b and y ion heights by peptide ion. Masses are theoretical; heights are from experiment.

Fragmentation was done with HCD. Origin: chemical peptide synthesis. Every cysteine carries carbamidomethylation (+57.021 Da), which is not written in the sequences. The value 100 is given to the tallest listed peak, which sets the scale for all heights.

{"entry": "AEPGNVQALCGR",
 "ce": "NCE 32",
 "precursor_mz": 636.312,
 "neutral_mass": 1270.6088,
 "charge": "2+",
 "peakList": [[175.119, 2.0, "y1"], [201.087, 7.0, "b2"], [232.140, 4.0, "y2"], [392.171, 8.0, "y3"], [505.255, 10.0, "y4"], [536.272, 100.0, "y10²⁺"], [568.273, 1.0, "b6"], [576.292, 24.0, "y5"], [704.351, 41.0, "y6"], [803.419, 15.0, "y7"], [917.462, 11.0, "y8"], [974.484, 18.0, "y9"], [1071.536, 29.0, "y10"]]}

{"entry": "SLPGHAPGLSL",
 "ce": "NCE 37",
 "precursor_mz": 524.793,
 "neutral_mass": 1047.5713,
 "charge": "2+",
 "peakList": [[110.071, 16.0, "imm. H"], [132.102, 57.0, "y1"], [201.123, 48.0, "b2"], [219.134, 100.0, "y2"], [332.218, 3.0, "y3"], [355.198, 15.0, "b4"], [359.188, 18.0, "b8²⁺"], [415.730, 9.0, "b9²⁺"], [424.735, 10.0, "y9²⁺"], [486.292, 81.0, "y5"], [492.257, 7.0, "b5"], [557.329, 17.0, "y6"], [563.294, 22.0, "b6"], [694.388, 7.0, "y7"], [717.368, 39.0, "b8"], [751.410, 4.0, "y8"], [830.452, 14.0, "b9"], [848.462, 38.0, "y9"], [917.484, 2.0, "b10"]]}

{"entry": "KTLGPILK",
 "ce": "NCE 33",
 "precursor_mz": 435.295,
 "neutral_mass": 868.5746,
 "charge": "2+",
 "peakList": [[147.113, 63.0, "y1"], [230.150, 5.6, "b2"], [260.197, 35.2, "y2"], [343.234, 3.7, "b3"], [373.281, 1.9, "y3"], [400.255, 13.0, "b4"], [470.334, 24.1, "y4"], [497.308, 7.4, "b5"], [527.355, 61.1, "y5"], [610.392, 22.2, "b6"], [640.439, 64.8, "y6"], [723.476, 16.7, "b7"], [741.487, 100.0, "y7"]]}

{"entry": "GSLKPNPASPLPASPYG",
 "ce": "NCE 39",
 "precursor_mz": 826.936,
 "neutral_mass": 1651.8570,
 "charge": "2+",
 "peakList": [[239.103, 51.0, "y2"], [258.145, 1.0, "b3"], [336.155, 100.0, "y3"], [386.240, 2.0, "b4"], [423.187, 19.0, "y4"], [475.259, 1.0, "b10²⁺"], [483.293, 6.0, "b5"], [591.277, 13.0, "y6"], [597.336, 12.0, "b6"], [659.362, 2.0, "b14²⁺"], [694.388, 2.0, "b7"], [765.425, 5.0, "b8"], [801.414, 1.0, "y8"], [852.457, 11.0, "b9"], [949.510, 2.0, "b10"], [1062.594, 10.0, "b11"], [1317.716, 2.0, "b14"]]}

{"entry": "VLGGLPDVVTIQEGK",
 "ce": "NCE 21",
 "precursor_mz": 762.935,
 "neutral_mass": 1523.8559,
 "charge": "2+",
 "peakList": [[204.134, 1.0, "y2"], [213.160, 8.0, "b2"], [270.181, 2.0, "b3"], [327.203, 19.0, "b4"], [333.177, 1.0, "y3"], [440.287, 40.0, "b5"], [461.235, 4.0, "y4"], [537.340, 1.0, "b6"], [543.295, 13.0, "y10²⁺"], [574.320, 2.0, "y5"], [599.838, 2.0, "y11²⁺"], [656.859, 8.0, "y13²⁺"], [675.367, 6.0, "y6"], [713.401, 5.0, "y14²⁺"], [751.435, 3.0, "b8"], [774.436, 5.0, "y7"], [850.503, 3.0, "b9"], [873.504, 1.0, "y8"], [988.531, 2.0, "y9"], [1064.635, 1.0, "b11"], [1085.584, 100.0, "y10"], [1198.668, 2.0, "y11"], [1255.689, 2.0, "y12"], [1312.711, 15.0, "y13"]]}

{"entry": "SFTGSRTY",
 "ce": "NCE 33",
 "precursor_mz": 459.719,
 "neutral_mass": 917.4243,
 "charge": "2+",
 "peakList": [[182.081, 9.0, "y1"], [235.108, 14.0, "b2"], [283.129, 2.0, "y2"], [336.155, 2.0, "b3"], [369.182, 2.0, "b7²⁺"], [439.230, 2.0, "y3"], [526.262, 9.0, "y4"], [583.283, 41.0, "y5"], [684.331, 100.0, "y6"], [831.400, 1.0, "y7"]]}

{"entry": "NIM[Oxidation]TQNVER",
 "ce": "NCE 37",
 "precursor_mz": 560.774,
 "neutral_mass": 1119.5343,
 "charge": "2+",
 "peakList": [[175.119, 36.4, "y1"], [228.134, 28.6, "b2"], [304.162, 18.2, "y2"], [375.170, 9.1, "b3"], [403.230, 13.0, "y3"], [447.211, 1.3, "y7²⁺"], [517.273, 35.1, "y4"], [645.331, 36.4, "y5"], [746.379, 100.0, "y6"], [893.415, 46.8, "y7"]]}

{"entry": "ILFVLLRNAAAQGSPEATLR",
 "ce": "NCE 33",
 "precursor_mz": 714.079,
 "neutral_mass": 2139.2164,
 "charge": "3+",
 "peakList": [[175.119, 31.3, "y1"], [227.175, 67.2, "b2"], [343.695, 26.9, "y6²⁺"], [374.244, 17.9, "b3"], [460.288, 17.9, "y4"], [473.312, 11.9, "b4"], [485.316, 10.4, "b8²⁺"], [589.330, 4.5, "y5"], [686.383, 68.7, "y6"], [721.379, 13.4, "y14²⁺"], [773.415, 23.9, "y7"], [777.921, 22.4, "y15²⁺"], [830.437, 67.2, "y8"], [834.463, 37.3, "y16²⁺"], [883.997, 40.3, "y17²⁺"], [957.531, 100.0, "y18²⁺"], [1014.073, 16.4, "y19²⁺"], [1029.532, 25.4, "y10"], [1100.569, 14.9, "y11"], [1111.699, 7.5, "b10"], [1182.736, 11.9, "b11"]]}

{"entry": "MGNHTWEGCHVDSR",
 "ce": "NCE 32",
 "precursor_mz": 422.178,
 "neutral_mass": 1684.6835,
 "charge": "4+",
 "peakList": [[175.119, 17.0, "y1"], [189.069, 1.0, "b2"], [262.151, 100.0, "y2"], [307.156, 24.0, "y5²⁺"], [377.178, 30.0, "y3"], [387.172, 4.0, "y6²⁺"], [415.682, 18.0, "y7²⁺"], [416.181, 6.0, "y10³⁺"], [461.867, 8.0, "y11³⁺"], [476.246, 35.0, "y4"], [480.204, 9.0, "y8²⁺"], [499.881, 2.0, "y12³⁺"], [518.888, 8.0, "y13³⁺"], [573.243, 10.0, "y9²⁺"], [613.305, 25.0, "y5"], [623.767, 8.0, "y10²⁺"], [773.336, 3.0, "y6"], [830.357, 14.0, "y7"], [959.400, 12.0, "y8"]]}

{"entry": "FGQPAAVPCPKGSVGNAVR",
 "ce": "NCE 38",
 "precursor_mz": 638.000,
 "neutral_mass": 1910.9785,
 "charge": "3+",
 "peakList": [[175.119, 13.0, "y1"], [205.097, 25.0, "b2"], [333.156, 12.0, "b3"], [444.257, 8.0, "y9²⁺"], [492.783, 23.0, "y10²⁺"], [516.289, 7.0, "y5"], [572.798, 16.0, "y11²⁺"], [615.357, 5.0, "y6"], [621.325, 50.0, "y12²⁺"], [670.859, 7.0, "y13²⁺"], [671.351, 7.0, "b7"], [702.389, 8.0, "y7"], [706.377, 5.0, "y14²⁺"], [741.896, 9.0, "y15²⁺"], [759.411, 46.0, "y8"], [790.422, 9.0, "y16²⁺"], [887.506, 9.0, "y9"], [984.559, 83.0, "y10"], [1144.589, 8.0, "y11"], [1241.642, 100.0, "y12"], [1340.710, 1.0, "y13"]]}

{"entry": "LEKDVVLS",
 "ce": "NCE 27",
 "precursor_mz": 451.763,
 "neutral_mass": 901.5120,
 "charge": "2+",
 "peakList": [[106.050, 38.0, "y1"], [219.134, 37.0, "y2"], [243.134, 8.0, "b2"], [293.166, 1.0, "b5²⁺"], [342.700, 6.0, "b6²⁺"], [371.229, 2.0, "b3"], [399.242, 4.0, "b7²⁺"], [486.256, 8.0, "b4"], [585.324, 25.0, "b5"], [660.393, 12.0, "y6"], [684.393, 100.0, "b6"], [789.435, 6.0, "y7"], [797.477, 18.0, "b7"]]}

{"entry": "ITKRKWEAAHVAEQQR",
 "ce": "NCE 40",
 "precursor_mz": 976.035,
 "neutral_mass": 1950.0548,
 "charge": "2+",
 "peakList": [[175.119, 100.0, "y1"], [215.139, 5.0, "b2"], [303.178, 19.0, "y2"], [431.236, 72.0, "y3"], [499.335, 36.0, "b4"], [560.279, 18.0, "y4"], [611.346, 94.0, "b10²⁺"], [627.430, 22.0, "b5"], [631.316, 57.0, "y5"], [660.880, 44.0, "b11²⁺"], [662.823, 6.0, "y11²⁺"], [696.399, 24.0, "b12²⁺"], [726.871, 6.0, "y12²⁺"], [730.384, 36.0, "y6"], [760.920, 22.0, "b13²⁺"], [804.921, 20.0, "y13²⁺"], [824.950, 11.0, "b14²⁺"], [867.443, 53.0, "y7"], [868.969, 11.0, "y14²⁺"], [888.979, 13.0, "b15²⁺"], [919.493, 8.0, "y15²⁺"], [938.480, 46.0, "y8"], [942.552, 38.0, "b7"], [1009.517, 97.0, "y9"], [1013.589, 13.0, "b8"], [1084.626, 24.0, "b9"], [1138.560, 64.0, "y10"], [1221.685, 25.0, "b10"], [1320.754, 13.0, "b11"], [1324.639, 87.0, "y11"], [1391.791, 8.0, "b12"], [1452.734, 68.0, "y12"], [1520.833, 16.0, "b13"], [1648.892, 8.0, "b14"]]}

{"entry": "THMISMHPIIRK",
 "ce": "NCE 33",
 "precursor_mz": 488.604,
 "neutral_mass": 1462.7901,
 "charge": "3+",
 "peakList": [[147.113, 3.0, "y1"], [239.114, 49.0, "b2"], [303.214, 2.0, "y2"], [313.721, 36.0, "y5²⁺"], [370.154, 18.0, "b3"], [382.250, 11.0, "y6²⁺"], [416.298, 14.0, "y3"], [419.689, 4.0, "b7²⁺"], [447.771, 2.0, "y7²⁺"], [483.238, 6.0, "b4"], [491.287, 10.0, "y8²⁺"], [529.382, 15.0, "y4"], [547.829, 13.0, "y9²⁺"], [613.349, 33.0, "y10²⁺"], [626.435, 100.0, "y5"], [701.311, 10.0, "b6"], [763.494, 10.0, "y6"], [838.370, 2.0, "b7"], [894.534, 2.0, "y7"], [981.566, 10.0, "y8"], [1094.650, 1.0, "y9"]]}